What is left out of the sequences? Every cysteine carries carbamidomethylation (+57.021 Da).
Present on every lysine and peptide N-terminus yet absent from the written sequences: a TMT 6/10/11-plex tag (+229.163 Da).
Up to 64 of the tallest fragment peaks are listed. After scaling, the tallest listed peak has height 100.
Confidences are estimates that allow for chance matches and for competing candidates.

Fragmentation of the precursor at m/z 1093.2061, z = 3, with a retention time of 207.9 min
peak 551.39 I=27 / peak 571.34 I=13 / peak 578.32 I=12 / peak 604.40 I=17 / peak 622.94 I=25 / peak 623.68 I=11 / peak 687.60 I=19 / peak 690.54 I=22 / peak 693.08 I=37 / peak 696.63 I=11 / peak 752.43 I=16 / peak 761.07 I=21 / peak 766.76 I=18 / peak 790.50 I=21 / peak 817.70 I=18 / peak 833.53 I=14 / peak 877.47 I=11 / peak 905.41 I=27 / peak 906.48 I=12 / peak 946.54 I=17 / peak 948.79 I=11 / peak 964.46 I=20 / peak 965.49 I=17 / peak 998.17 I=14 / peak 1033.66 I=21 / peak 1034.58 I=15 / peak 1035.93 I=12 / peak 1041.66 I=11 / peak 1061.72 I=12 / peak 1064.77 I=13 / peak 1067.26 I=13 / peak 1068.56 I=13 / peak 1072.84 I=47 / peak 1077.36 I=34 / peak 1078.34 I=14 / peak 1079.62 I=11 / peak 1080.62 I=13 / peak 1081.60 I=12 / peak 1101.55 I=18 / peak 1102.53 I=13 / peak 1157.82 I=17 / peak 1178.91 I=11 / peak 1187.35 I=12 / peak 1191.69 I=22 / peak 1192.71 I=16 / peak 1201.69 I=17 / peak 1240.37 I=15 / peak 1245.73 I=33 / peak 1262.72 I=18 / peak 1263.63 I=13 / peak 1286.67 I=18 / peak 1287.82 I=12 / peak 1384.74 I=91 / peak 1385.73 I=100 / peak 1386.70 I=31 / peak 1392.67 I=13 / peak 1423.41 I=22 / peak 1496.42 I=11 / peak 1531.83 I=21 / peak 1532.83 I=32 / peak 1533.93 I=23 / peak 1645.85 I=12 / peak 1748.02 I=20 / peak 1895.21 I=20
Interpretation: GGFLGEDQGTAEELLFPSVHSAVETACAR (0.99)
PTMs: only the fixed ones; Mass error: +1.2 ppm; Explained intensity: 45%; Bond coverage: 14 of 28; Taxon: Rattus norvegicus
Annotation:
551.39: y10++
578.32: y5
604.40: b4
693.08: y13++
696.63: y19+++ or b12++
766.76: y14++
790.50: b6
817.70: b14++
877.47: y8
905.41: b7
906.48: b7 isotope
946.54: y9-H2O
964.46: y9
998.17: y28+++
1033.66: b8
1034.58: b8 isotope
1101.55: y10
1102.53: y10 isotope
1157.82: b20++
1187.35: y22++
1191.69: b10
1192.71: b10 isotope
1245.73: b11-NH3
1262.72: b11
1263.63: b11 isotope
1384.74: y13
1496.42: y28++
1531.83: y14

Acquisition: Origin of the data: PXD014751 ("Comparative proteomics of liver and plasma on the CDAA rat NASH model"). Sampled organism(s): Rattus norvegicus. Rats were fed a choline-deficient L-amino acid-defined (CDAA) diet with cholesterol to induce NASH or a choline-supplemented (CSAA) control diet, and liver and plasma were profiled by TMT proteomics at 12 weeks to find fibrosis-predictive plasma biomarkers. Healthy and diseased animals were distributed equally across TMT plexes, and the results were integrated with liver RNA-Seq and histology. Sample conditions: strain: Han Wistar (RjHan:WI); time: 12 weeks on diet; diet: CDAA and CSAA animals mixed in one TMT plex. Cleaved with trypsin. The mass spectrometer used was Orbitrap Fusion Lumos, with CID as the fragmentation method. Fragment m/z values are accurate only to about 0.5.